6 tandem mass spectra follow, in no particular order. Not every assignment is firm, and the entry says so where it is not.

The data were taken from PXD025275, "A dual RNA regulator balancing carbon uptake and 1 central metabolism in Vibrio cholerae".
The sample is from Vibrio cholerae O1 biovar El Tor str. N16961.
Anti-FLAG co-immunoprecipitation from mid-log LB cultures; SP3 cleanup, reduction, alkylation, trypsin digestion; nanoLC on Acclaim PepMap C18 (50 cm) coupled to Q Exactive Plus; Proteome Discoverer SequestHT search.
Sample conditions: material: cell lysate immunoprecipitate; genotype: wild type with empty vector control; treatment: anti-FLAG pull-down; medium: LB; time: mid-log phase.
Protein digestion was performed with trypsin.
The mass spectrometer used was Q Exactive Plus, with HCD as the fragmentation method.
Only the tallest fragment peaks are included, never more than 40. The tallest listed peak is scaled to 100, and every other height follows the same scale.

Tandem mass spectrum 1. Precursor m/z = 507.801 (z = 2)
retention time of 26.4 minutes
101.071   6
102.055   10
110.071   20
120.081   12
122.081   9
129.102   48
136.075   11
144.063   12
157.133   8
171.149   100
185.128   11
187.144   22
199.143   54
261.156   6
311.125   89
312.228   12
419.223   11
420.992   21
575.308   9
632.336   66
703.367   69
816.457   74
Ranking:
* VVIAGGVSANK | very high, 99%
Fragment annotation: y1-H2O = 129.102; int. IA-CO = 157.133; a2 = 171.149; int. IA = 185.128; b2 = 199.143; y2 = 261.156; b3 = 312.228; y4 = 419.223; y6 = 575.308; y7 = 632.336; y8 = 703.367; y9 = 816.457

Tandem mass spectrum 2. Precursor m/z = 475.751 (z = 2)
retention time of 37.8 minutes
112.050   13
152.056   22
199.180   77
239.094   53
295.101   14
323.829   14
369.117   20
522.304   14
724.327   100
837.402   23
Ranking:
* ILADAEYR | high, 90%
Fragment annotation: a2 = 199.180; y6 = 724.327; y7 = 837.402

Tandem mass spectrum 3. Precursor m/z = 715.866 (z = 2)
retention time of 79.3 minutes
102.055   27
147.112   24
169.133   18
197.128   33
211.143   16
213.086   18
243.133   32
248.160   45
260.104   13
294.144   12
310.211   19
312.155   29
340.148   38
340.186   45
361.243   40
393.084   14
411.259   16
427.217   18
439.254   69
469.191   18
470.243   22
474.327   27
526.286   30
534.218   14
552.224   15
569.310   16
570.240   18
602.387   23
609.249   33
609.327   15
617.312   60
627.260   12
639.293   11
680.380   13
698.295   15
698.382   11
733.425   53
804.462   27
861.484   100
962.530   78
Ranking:
* [Gln->pyro-Glu]-QDLETGAMQILTK | very high, 99%
Fragment annotation: E immonium = 102.055; y1 = 147.112; int. LE = 243.133; y2 = 248.160; int. MQ = 260.104; a3 = 312.155; b3 = 340.148; y3 = 361.243; b4 = 469.191; y4 = 474.327; b5-H2O = 552.224; b5 = 570.240; y5 = 602.387; b6-H2O = 609.249; b6 = 627.260; b7 = 698.295; y6 = 733.425; y7 = 804.462; y8 = 861.484; y9 = 962.530

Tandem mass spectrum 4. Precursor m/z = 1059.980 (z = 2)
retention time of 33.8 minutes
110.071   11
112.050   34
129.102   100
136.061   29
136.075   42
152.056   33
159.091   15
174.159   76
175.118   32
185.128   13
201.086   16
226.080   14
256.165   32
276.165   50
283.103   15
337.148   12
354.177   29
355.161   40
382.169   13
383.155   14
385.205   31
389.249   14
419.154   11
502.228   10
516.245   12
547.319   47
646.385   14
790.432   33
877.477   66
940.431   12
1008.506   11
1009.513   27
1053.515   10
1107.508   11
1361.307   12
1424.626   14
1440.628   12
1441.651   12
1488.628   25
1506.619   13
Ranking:
* IAAEMVDSM[Oxidation]M[Oxidation]MSGSVSAITR | moderate, 65%
* IAAEM[Oxidation]VDSM[Oxidation]MMSGSVSAITR | very low, 15%
* IAAEM[Oxidation]VDSMM[Oxidation]MSGSVSAITR | very low, 15%
The fragments leave the site open.
Fragment annotation (best match): y1 = 175.118; b2 = 185.128; b3 = 256.165; y2 = 276.165; b4 = 385.205; y3 = 389.249; b5 = 516.245; y5 = 547.319; y6 = 646.385; y8 = 790.432; y9 = 877.477; y10 = 1008.506

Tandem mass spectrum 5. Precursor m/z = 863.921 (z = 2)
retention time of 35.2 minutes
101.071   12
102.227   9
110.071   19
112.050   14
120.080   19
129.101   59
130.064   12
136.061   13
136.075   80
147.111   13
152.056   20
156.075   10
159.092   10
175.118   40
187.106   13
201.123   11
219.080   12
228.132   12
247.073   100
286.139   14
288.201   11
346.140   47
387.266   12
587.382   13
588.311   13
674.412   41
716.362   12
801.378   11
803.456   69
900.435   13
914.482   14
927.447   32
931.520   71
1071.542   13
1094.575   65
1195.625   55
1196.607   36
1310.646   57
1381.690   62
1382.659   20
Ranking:
* MDVADTYQESSLVIR | very high, 99%
Fragment annotation: Q immonium = 101.071; Y immonium = 136.075; y1 = 175.118; int. SL = 201.123; a2 = 219.080; b2 = 247.073; int. DVA = 286.139; y2 = 288.201; b3 = 346.140; y3 = 387.266; y5 = 587.382; y6 = 674.412; y7 = 803.456; y8-NH3 = 914.482; y8 = 931.520; y9 = 1094.575; y10 = 1195.625; y11 = 1310.646; y12 = 1381.690

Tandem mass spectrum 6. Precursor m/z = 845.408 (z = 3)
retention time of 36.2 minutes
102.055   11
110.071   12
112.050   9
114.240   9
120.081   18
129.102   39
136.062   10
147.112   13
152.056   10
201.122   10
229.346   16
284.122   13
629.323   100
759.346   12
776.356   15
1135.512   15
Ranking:
* TTDVTGSIELPEGVEMVM[Oxidation]PGDNVK | low, 60%
* something else | low, 40%
Fragment annotation: E immonium = 102.055; y1-H2O = 129.102; y1 = 147.112; int. VT = 201.122; int. PEG = 284.122; y6 = 629.323; y14^2 = 759.346; y7 = 776.356; y10 = 1135.512